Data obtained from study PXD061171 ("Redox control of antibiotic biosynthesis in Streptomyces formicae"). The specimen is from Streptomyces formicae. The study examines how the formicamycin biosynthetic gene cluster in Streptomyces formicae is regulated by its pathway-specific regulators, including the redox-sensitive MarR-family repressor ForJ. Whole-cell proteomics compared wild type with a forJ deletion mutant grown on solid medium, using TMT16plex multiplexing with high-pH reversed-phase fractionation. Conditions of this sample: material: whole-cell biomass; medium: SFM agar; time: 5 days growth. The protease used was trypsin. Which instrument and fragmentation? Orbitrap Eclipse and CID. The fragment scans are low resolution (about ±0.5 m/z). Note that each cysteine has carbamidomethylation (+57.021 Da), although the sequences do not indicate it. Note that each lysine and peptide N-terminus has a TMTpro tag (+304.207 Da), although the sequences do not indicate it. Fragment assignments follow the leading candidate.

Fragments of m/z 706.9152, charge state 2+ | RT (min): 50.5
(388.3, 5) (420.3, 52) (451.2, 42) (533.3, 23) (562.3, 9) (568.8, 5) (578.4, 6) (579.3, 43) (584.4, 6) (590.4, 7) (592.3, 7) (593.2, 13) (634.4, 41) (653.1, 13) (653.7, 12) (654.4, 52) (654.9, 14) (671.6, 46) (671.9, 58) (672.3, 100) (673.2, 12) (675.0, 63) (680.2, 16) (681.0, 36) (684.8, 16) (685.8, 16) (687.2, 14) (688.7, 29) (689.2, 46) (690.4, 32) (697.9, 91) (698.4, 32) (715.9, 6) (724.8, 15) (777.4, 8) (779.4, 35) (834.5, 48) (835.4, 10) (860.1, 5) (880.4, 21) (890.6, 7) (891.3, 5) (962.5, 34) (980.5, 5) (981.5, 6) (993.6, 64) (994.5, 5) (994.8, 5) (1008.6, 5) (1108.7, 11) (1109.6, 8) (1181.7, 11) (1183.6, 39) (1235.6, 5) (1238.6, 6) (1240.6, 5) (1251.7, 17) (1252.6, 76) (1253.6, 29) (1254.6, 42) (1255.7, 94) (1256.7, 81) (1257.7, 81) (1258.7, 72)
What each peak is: b_1 = 420.3 | y_1 = 451.2 | b_2 = 533.3 | y_2-NH3 = 562.3 | y_2 = 579.3 | b_3 = 634.4 | p-H2O++ = 697.9 | y_4 = 779.4 | b_5 = 834.5 | b_5 M+1 = 835.4 | y_5 = 880.4 | b_6 = 962.5 | y_6 = 993.6 | y_6 M+1 = 994.5
Peptide candidates:
1) DLTAEQK, 99%
Modifications: only the fixed ones; Molecular formula: C49[13C]14H107N11[15N]4O20; Monoisotopic mass: 1411.8168 Da; Source protein: Glutamate--tRNA ligase (gltX, A0A291QH24); Neutral mass: 1411.816 Da; Order not shown by the fragments: A4-E5